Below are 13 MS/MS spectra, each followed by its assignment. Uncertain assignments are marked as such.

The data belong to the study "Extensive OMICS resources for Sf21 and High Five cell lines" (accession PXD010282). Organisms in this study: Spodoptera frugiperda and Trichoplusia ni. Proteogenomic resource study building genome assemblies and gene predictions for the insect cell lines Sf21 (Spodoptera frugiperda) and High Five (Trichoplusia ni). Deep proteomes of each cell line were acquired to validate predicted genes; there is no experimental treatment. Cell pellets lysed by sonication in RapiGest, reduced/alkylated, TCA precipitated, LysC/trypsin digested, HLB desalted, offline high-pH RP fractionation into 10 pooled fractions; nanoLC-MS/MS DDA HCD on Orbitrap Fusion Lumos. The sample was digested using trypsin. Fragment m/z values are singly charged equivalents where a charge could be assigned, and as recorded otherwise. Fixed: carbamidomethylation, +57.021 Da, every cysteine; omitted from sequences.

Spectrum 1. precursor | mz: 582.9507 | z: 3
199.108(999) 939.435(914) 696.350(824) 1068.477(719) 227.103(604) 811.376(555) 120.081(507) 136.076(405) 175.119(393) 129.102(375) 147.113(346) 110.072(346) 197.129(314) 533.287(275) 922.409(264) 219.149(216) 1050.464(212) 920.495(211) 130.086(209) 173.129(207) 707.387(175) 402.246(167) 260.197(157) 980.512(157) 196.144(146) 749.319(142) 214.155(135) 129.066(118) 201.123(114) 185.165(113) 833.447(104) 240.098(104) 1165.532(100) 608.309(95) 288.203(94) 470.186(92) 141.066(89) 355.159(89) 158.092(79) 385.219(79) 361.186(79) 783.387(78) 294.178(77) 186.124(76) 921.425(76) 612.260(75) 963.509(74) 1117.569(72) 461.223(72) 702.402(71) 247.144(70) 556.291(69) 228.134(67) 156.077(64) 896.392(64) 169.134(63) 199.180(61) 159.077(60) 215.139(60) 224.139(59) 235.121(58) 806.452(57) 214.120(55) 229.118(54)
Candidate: QLADSN[+0.9840]HFMAEEILK (confidence 0.85) or something unlisted (confidence 0.15)
Backbone bonds with an ion: 6 of 14; Observed mass: 1745.830 Da
Ions assigned: y1 at 147.11 | y2 at 260.20 | y6 at 702.40 | y7 at 833.45 | y8 at 980.51 | y9 at 1117.57 | y1-H2O at 129.10 | y1-NH3 at 130.09 | b2-H2O at 224.14 | b6-H2O at 612.26 | b7-H2O at 749.32 | b8-H2O at 896.39 | a2 at 214.16 | immonium H at 110.07 | immonium F at 120.08

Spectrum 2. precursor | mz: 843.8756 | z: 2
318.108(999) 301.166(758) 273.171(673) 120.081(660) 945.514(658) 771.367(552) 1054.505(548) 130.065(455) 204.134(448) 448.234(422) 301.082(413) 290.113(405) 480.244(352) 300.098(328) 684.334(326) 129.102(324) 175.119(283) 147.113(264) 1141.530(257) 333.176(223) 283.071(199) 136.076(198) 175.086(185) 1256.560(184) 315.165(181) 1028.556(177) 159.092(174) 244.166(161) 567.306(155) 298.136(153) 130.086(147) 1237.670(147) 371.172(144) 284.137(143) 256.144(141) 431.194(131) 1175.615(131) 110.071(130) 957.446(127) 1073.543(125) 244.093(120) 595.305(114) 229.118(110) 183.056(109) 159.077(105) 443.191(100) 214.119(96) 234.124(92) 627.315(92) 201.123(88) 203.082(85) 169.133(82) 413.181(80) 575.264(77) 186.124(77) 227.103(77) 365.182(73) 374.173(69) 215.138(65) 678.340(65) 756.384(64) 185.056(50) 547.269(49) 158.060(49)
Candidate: DW[+15.9949]LDSPWSGFFEGK (confidence 0.75) or something unlisted (confidence 0.25)
Observed mass: 1685.737 Da
Ions assigned: y1 at 147.11 | y2 at 204.13 | y3 at 333.18 | y4 at 480.24 | y5 at 627.32 | y6 at 684.33 | y7 at 771.37 | y8 at 957.45 | y9 at 1054.51 | y10 at 1141.53 | y11 at 1256.56 | b2 at 318.11 | b3 at 431.19 | y1-H2O at 129.10 | y1-NH3 at 130.09 | y2-H2O at 186.12 | y3-H2O at 315.17 | b2-H2O at 300.10 | b3-H2O at 413.18 | a2 at 290.11 | LD-CO internal at 201.12 | LD internal at 229.12 | PW-CO internal at 256.14 | PW internal at 284.14 | SPW internal at 371.17 | PWSGF internal at 575.26 | immonium F at 120.08 | immonium W at 159.09

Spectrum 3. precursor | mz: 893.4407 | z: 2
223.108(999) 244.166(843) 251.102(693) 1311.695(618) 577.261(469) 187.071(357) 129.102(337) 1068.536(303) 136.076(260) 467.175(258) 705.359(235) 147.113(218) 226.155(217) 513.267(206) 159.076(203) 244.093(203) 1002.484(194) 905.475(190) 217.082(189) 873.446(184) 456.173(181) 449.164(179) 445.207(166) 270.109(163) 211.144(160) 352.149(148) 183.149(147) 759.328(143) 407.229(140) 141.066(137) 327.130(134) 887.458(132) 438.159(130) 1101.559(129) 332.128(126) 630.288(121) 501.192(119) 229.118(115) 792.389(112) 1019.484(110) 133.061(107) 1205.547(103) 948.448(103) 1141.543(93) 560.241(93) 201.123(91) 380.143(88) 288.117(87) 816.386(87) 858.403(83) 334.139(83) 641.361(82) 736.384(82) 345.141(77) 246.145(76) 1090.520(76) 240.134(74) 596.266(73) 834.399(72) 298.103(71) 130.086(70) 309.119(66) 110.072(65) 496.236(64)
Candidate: GEGTEPLVEHESLYPK at M+1 (confidence 0.99)
Backbone bonds with an ion: 11 of 15; Observed mass: 1784.867 Da (M+1 peak)
Ions assigned: y1 at 147.11 | y2 at 244.17 | y3 at 407.23 | y6 at 736.38 | y7 at 873.45 | y8 at 1002.48 | y9 at 1101.56 | y11 at 1311.70 | b2 at 187.07 | b3 at 244.09 | b4 at 345.14 | y1-H2O at 129.10 | y1-NH3 at 130.09 | y2-H2O at 226.16 | b4-H2O at 327.13 | b5-H2O at 456.17 | a2 at 159.08 | EGT-H2O internal at 270.11 | EGT internal at 288.12 | PLVEHE internal at 705.36 | immonium H at 110.07 | immonium Y at 136.08

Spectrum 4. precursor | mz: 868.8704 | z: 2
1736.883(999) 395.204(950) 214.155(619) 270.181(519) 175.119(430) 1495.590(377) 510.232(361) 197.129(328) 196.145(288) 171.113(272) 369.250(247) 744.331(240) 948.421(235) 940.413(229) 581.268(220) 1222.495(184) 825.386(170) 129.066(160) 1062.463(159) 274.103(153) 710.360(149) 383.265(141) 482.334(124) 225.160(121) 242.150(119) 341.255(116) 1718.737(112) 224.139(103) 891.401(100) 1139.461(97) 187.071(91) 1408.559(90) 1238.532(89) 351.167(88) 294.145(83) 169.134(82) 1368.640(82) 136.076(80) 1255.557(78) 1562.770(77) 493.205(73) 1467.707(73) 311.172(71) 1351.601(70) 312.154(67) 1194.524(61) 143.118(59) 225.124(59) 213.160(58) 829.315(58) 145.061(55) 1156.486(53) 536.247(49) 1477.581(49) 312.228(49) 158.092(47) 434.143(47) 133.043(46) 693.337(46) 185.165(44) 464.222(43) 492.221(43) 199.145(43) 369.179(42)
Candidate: QISGECNGFYAN[+0.9840]GYR (confidence 0.99)
Backbone bonds with an ion: 11 of 14; Observed mass: 1735.726 Da
Ions assigned: y1 at 175.12 | y3 at 395.20 | y4 at 510.23 | y5 at 581.27 | y6 at 744.33 | y7 at 891.40 | y8 at 948.42 | y9 at 1062.46 | y10 at 1222.50 | y12 at 1408.56 | y13 at 1495.59 | b2 at 242.15 | y1-NH3 at 158.09 | y4-H2O at 492.22 | y4-NH3 at 493.21 | y13-H2O at 1477.58 | b2-H2O at 224.14 | b2-NH3 at 225.12 | b3-H2O at 311.17 | b3-NH3 at 312.15 | b4-NH3 at 369.18 | b8-NH3 at 829.32 | a2 at 214.16 | SG internal at 145.06 | GE internal at 187.07 | SGE internal at 274.10 | immonium C(cam) at 133.04 | immonium Y at 136.08

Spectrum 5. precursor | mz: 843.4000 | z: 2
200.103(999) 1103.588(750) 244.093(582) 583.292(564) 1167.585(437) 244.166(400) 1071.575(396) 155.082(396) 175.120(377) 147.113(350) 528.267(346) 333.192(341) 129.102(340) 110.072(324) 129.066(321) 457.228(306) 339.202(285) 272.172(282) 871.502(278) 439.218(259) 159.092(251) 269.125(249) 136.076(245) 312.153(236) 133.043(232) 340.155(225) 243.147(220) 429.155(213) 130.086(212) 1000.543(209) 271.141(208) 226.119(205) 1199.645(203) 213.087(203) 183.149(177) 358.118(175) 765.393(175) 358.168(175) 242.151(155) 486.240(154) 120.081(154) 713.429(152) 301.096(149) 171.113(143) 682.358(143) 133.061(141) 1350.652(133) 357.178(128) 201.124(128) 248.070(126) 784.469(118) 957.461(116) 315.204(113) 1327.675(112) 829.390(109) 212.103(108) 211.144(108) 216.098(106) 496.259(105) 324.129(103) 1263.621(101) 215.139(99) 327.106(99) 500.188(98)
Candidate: AGAASCPLQM[+15.9949]VSYWK at M+1 (confidence 0.99)
Backbone bonds with an ion: 12 of 14; Observed mass: 1684.785 Da (M+1 peak)
Ions assigned: y1 at 147.11 | y2 at 333.19 | y3 at 496.26 | y4 at 583.29 | y5 at 682.36 | y6 at 829.39 | y7 at 957.46 | y9 at 1167.59 | b2 at 129.07 | b3 at 200.10 | b4 at 271.14 | b5 at 358.17 | y1-H2O at 129.10 | y1-NH3 at 130.09 | y6-CH4SO at 765.39 | y9-CH4SO at 1103.59 | y10-CH4SO at 1263.62 | y11-CH4SO at 1350.65 | b5-H2O at 340.16 | b6-H2O at 500.19 | a4 at 243.15 | PLQ internal at 339.20 | PLQM[+15.9949] internal at 486.24 | immonium C(cam) at 133.04 | immonium Y at 136.08 | immonium W at 159.09

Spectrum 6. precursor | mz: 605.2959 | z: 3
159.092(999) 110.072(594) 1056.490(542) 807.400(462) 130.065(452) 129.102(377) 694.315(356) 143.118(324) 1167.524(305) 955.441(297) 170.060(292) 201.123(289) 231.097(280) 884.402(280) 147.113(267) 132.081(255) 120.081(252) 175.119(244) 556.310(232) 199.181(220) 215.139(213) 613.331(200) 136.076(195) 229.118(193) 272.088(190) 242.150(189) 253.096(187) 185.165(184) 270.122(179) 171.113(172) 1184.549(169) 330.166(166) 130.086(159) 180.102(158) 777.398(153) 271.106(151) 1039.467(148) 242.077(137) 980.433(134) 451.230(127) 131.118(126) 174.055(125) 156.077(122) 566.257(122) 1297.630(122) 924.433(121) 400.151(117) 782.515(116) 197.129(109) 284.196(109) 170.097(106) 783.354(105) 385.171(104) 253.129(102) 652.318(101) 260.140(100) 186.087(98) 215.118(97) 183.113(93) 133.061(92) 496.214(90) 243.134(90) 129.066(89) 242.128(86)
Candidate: WTEVLQTATMRPEHN at M+1 (confidence 0.99)
Backbone bonds with an ion: 10 of 14; Observed mass: 1812.866 Da (M+1 peak)
Ions assigned: y1 at 133.06 | y2 at 270.12 | y4 at 496.21 | y5 at 652.32 | y6 at 783.35 | y7 at 884.40 | y8 at 955.44 | y9 at 1056.49 | y10 at 1184.55 | y11 at 1297.63 | y2-NH3 at 253.10 | y9-NH3 at 1039.47 | y10-NH3 at 1167.52 | a2 at 260.14 | TEV internal at 330.17 | immonium H at 110.07 | immonium W at 159.09

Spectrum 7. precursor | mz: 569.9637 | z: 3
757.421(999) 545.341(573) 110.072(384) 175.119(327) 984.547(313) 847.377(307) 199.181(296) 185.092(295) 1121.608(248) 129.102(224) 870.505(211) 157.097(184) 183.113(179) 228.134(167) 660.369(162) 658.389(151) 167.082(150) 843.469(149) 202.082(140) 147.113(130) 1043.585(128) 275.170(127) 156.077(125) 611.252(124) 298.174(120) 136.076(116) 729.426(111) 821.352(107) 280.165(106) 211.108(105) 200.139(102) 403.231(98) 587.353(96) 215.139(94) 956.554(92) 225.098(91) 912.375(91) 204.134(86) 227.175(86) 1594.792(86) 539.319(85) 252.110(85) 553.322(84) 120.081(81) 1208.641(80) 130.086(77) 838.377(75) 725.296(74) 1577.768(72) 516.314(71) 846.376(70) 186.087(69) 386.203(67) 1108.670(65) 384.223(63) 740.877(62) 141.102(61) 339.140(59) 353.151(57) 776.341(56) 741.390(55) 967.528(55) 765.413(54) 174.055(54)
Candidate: INSNASHNLPDGTLVR (confidence 0.99)
Backbone bonds with an ion: 10 of 15; Observed mass: 1706.869 Da
Ions assigned: y1 at 175.12 | y5 at 545.34 | y6 at 660.37 | y7 at 757.42 | y8 at 870.51 | y9 at 984.55 | y10 at 1121.61 | y11 at 1208.64 | y14++ at 740.88 | y15 at 1594.79 | b2 at 228.13 | b8 at 838.38 | y9-NH3 at 967.53 | y15-NH3 at 1577.77 | b2-NH3 at 211.11 | b8-NH3 at 821.35 | a2 at 200.14 | NA internal at 186.09 | NS internal at 202.08 | TL internal at 215.14 | SH internal at 225.10 | HN internal at 252.11 | SHN internal at 339.14 | immonium H at 110.07

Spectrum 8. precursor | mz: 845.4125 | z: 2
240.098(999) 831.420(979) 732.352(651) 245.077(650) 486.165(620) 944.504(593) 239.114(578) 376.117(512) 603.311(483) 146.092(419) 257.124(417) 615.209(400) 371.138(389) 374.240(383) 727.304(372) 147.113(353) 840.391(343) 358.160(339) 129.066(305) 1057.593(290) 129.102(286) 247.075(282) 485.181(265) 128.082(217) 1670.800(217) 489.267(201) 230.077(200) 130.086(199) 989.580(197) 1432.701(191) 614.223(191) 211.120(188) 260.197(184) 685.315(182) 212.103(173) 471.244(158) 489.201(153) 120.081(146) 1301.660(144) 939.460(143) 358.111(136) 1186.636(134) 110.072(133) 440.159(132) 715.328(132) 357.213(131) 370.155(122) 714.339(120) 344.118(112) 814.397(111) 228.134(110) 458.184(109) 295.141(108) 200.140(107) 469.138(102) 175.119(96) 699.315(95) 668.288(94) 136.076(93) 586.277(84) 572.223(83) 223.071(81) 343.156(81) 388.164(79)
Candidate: QQMDELIVENDNLK at M+1 (confidence 0.99)
Backbone bonds with an ion: 12 of 13; Observed mass: 1688.810 Da (M+1 peak)
Ions assigned: y1 at 147.11 | y2 at 260.20 | y3 at 374.24 | y4 at 489.27 | y5 at 603.31 | y6 at 732.35 | y7 at 831.42 | y8 at 944.50 | y9 at 1057.59 | y10 at 1186.64 | y11 at 1301.66 | y12 at 1432.70 | b2 at 257.12 | b3 at 388.16 | y1-H2O at 129.10 | y1-NH3 at 130.09 | y3-NH3 at 357.21 | y6-H2O at 714.34 | y6-NH3 at 715.33 | y7-NH3 at 814.40 | b2-H2O at 239.11 | b2-NH3 at 240.10 | b3-H2O at 370.16 | b3-NH3 at 371.14 | b4-H2O at 485.18 | b4-NH3 at 486.17 | b5-H2O at 614.22 | b5-NH3 at 615.21 | b6-H2O at 727.30 | b7-H2O at 840.39 | b8-H2O at 939.46 | NL-CO internal at 200.14 | NL internal at 228.13 | ND internal at 230.08 | DE internal at 245.08 | MD internal at 247.08 | NDN internal at 344.12 | DEL internal at 358.16 | MDE internal at 376.12 | DELI internal at 471.24 | MDEL internal at 489.20

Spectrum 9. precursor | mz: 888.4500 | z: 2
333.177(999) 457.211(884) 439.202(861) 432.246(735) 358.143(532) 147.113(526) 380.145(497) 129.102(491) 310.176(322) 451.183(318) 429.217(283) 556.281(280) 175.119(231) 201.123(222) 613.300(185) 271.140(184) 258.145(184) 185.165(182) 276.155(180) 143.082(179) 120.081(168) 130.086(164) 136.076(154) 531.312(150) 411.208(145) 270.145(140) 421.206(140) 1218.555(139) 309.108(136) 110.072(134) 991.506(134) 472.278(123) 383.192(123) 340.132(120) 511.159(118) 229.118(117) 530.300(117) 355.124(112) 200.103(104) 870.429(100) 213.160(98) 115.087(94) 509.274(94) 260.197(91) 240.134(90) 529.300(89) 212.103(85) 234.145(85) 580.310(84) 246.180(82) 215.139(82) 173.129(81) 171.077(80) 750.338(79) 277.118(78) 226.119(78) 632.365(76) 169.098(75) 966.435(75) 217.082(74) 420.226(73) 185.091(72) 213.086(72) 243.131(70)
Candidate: AAADASNAINSTVDNTLK (confidence 0.35) or something unlisted (confidence 0.65)
Observed mass: 1774.885 Da
Ions assigned: y1 at 147.11 | y2 at 260.20 | y9 at 991.51 | b2 at 143.08 | y1-H2O at 129.10 | y1-NH3 at 130.09 | a2 at 115.09

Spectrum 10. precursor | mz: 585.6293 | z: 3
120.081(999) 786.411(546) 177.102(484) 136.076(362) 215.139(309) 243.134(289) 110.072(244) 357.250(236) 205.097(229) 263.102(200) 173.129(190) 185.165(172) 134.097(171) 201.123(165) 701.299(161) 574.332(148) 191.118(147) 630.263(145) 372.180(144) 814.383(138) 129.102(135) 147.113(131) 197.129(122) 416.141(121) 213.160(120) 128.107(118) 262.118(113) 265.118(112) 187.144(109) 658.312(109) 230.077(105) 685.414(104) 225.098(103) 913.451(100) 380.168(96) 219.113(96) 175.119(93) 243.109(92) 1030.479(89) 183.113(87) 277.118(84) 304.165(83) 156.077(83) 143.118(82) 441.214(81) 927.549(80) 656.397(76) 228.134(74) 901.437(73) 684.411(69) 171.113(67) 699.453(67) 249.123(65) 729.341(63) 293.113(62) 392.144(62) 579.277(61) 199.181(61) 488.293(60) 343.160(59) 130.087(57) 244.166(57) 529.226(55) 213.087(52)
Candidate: VTLNDADIVLASYHSH (confidence 0.99)
Backbone bonds with an ion: 9 of 15; Observed mass: 1753.866 Da
Ions assigned: y1 at 156.08 | y2 at 243.11 | y3 at 380.17 | y5 at 630.26 | y6 at 701.30 | y7 at 814.38 | y8 at 913.45 | b2 at 201.12 | b7 at 729.34 | y2-H2O at 225.10 | b2-H2O at 183.11 | a2 at 173.13 | LND internal at 343.16 | NDAD internal at 416.14 | immonium H at 110.07 | immonium Y at 136.08

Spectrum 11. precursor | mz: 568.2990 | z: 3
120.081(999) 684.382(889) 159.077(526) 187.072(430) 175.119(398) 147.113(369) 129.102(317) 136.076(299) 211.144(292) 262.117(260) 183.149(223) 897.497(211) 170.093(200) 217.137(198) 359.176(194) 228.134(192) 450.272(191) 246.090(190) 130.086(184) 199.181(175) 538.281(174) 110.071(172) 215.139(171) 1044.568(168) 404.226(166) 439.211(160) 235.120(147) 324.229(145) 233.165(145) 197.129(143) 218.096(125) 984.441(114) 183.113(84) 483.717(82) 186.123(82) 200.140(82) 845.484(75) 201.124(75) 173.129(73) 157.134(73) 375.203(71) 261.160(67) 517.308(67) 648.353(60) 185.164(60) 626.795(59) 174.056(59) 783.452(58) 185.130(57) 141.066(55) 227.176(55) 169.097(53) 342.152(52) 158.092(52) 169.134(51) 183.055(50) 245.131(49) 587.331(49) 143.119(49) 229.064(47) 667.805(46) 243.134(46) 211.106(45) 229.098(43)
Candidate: DALNMLFNVPHGFVK at M+1 (confidence 0.99)
Backbone bonds with an ion: 9 of 14; Observed mass: 1701.875 Da (M+1 peak)
Ions assigned: y1 at 147.11 | y3++ at 197.13 | y4 at 450.27 | y5 at 587.33 | y6 at 684.38 | y7 at 783.45 | y8 at 897.50 | y9 at 1044.57 | b2 at 187.07 | y1-H2O at 129.10 | y1-NH3 at 130.09 | a2 at 159.08 | AL-CO internal at 157.13 | AL internal at 185.13 | LN-CO internal at 200.14 | ML-CO internal at 217.14 | NM-CO internal at 218.10 | LN internal at 228.13 | LF-CO internal at 233.17 | PH internal at 235.12 | ML internal at 245.13 | NM internal at 246.09 | LF internal at 261.16 | FN internal at 262.12 | LNM internal at 359.18 | LFN internal at 375.20 | PHGF internal at 439.21 | PHGFV internal at 538.28 | immonium H at 110.07 | immonium F at 120.08

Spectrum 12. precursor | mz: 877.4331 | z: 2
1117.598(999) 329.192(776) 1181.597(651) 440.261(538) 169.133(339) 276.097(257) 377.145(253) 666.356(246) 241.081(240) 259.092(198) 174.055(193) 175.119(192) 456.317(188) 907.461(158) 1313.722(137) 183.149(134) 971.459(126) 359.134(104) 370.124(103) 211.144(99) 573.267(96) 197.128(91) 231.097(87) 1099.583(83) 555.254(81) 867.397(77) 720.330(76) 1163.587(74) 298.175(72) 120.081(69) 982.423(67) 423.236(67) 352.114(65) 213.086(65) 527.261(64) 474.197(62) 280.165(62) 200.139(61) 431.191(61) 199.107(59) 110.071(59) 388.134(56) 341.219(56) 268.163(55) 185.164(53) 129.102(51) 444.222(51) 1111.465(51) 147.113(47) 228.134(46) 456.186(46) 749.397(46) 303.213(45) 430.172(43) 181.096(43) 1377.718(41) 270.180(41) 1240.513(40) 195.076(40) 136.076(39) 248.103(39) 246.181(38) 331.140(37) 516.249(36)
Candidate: GW[+31.9898]TPVPLGTM[+15.9949]PEPPAR (confidence 0.90)
Backbone bonds with an ion: 8 of 15; Observed mass: 1752.852 Da
Ions assigned: y1 at 175.12 | y4 at 440.26 | y6 at 666.36 | y9 at 971.46 | y11 at 1181.60 | y13 at 1377.72 | b2 at 276.10 | b3 at 377.15 | b4 at 474.20 | b5 at 573.27 | y4-NH3 at 423.24 | y7-CH4SO at 749.40 | y9-CH4SO at 907.46 | y11-CH4SO at 1117.60 | y11-H2O at 1163.59 | y13-CH4SO at 1313.72 | b3-H2O at 359.13 | b4-H2O at 456.19 | b5-H2O at 555.25 | a2 at 248.10 | PLG internal at 268.16 | TPV-H2O internal at 280.17 | TPV internal at 298.18 | PLGTM[+15.9949] internal at 516.25

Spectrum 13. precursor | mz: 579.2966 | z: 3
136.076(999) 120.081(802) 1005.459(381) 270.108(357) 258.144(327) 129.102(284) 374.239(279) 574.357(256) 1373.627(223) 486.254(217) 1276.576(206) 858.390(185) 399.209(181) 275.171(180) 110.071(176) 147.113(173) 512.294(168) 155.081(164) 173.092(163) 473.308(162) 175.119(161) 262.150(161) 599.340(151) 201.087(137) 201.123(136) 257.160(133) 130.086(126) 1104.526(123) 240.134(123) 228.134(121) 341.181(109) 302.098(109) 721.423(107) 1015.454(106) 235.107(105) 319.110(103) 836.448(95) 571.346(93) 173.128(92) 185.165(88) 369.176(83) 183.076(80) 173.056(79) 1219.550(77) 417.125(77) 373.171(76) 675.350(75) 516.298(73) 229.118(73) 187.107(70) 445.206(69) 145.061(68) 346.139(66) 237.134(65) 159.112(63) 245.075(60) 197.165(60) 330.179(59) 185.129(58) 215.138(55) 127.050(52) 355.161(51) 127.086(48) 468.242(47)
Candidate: KEDLLN[+0.9840]GEDFTVVQK (confidence 0.95)
Backbone bonds with an ion: 11 of 14; Observed mass: 1734.868 Da
Ions assigned: y1 at 147.11 | y2 at 275.17 | y3 at 374.24 | y4 at 473.31 | y5 at 574.36 | y6 at 721.42 | y7 at 836.45 | b2 at 258.14 | b3 at 373.17 | b4 at 486.25 | b5 at 599.34 | b9 at 1015.45 | y1-H2O at 129.10 | y1-NH3 at 130.09 | y2-H2O at 257.16 | b2-H2O at 240.13 | b3-H2O at 355.16 | b4-H2O at 468.24 | a5 at 571.35 | N[+0.9840]GE internal at 302.10 | N[+0.9840]GED internal at 417.13 | immonium F at 120.08